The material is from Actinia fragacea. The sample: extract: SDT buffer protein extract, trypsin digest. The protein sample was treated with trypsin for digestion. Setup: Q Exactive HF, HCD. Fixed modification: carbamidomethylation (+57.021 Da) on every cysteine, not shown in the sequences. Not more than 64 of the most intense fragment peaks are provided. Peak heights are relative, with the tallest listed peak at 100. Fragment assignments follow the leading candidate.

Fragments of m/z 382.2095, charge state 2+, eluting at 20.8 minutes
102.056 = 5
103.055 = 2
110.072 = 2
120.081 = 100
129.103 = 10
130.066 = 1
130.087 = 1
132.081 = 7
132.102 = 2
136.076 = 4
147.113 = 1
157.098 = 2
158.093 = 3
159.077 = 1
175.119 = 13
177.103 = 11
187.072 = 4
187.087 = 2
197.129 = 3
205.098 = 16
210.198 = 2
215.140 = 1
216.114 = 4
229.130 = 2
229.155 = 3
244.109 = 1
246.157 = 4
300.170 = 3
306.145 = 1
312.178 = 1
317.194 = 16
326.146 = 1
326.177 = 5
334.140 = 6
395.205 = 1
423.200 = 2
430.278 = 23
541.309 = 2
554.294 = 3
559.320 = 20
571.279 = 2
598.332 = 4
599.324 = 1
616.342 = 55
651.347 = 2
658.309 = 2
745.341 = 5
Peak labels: 102.056 [immonium E], 120.081 [immonium F], 158.093 [y1-NH3], 159.077 [internal GE-CO], 175.119 [y1], 177.103 [a2], 187.072 [internal GE], 187.087 [b2-H2O], 205.098 [b2], 229.130 [y2-NH3], 246.157 [y2], 300.170 [y3-NH3], 306.145 [a3], 317.194 [y3], 334.140 [b3], 430.278 [y4], 541.309 [y5-H2O], 559.320 [y5], 598.332 [y6-H2O], 616.342 [y6]
Matches:
  FGEIAAR 0.99
Calculated mass: 762.4024 Da; Backbone bonds with an ion: 6 of 6; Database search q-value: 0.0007; From protein: Beta-hexosaminidase (LOC116287940, A0A6P8HD84)